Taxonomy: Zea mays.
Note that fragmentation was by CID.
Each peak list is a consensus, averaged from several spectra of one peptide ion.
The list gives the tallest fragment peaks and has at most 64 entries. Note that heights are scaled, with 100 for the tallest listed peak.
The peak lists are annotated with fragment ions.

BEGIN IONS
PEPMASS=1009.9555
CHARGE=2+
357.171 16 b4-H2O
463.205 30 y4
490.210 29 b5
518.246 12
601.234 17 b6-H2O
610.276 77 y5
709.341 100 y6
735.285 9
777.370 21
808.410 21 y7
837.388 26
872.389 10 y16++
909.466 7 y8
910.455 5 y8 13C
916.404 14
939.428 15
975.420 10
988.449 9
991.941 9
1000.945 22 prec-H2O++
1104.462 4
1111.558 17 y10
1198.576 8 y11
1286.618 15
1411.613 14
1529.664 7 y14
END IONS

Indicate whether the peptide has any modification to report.
No reportable modification.

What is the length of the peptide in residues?
Length: 19 residues.

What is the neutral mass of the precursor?
It comes to 2017.896 Da, via (m/z − 1.00728) × 2.

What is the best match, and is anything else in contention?
STSVDEDSSTTTVVFSDNK (99%)

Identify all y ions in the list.
y4, y5, y6, y7, y8, y10, y11, y14 and y16.

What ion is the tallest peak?
The peak at m/z 709.341 comes from y6, that is, the last 6 residues (VFSDNK), charge 1+.